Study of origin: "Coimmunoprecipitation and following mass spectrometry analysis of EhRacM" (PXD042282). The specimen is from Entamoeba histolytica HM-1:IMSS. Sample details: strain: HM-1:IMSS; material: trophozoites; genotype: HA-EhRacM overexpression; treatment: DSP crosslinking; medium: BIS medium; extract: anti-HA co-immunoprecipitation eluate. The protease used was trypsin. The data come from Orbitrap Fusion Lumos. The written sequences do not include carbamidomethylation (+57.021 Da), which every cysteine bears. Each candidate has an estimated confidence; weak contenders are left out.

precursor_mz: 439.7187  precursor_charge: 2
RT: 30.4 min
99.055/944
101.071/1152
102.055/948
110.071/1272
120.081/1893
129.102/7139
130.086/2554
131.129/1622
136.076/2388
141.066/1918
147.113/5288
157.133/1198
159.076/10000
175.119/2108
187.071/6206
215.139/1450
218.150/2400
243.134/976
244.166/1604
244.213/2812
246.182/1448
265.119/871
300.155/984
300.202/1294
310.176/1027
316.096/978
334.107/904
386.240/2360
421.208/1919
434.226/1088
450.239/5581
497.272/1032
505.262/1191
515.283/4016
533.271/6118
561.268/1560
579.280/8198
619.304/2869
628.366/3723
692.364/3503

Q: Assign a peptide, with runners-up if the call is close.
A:
* DALEGM[+15.9949]VK	very strong

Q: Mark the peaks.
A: 102.055: imm. E, 129.102: y1-H2O, 130.086: y1-NH3, 147.113: y1, 159.076: a2, 187.071: b2, 215.139: internal LE-CO, 243.134: internal LE, 246.182: y2, 300.155: b3, 316.096: internal EGM[+15.9949]-H2O, 334.107: internal EGM[+15.9949], 386.240: y4-CH4SO, 450.239: y4, 515.283: y5-CH4SO, 561.268: y5-H2O, 579.280: y5, 628.366: y6-CH4SO, 692.364: y6
Further peaks fit a co-eluting peptide: KAFADPANATDAK (3+), giving 218.150: y2, 434.226: y4, 505.262: y5, 533.271: b5, 619.304: y6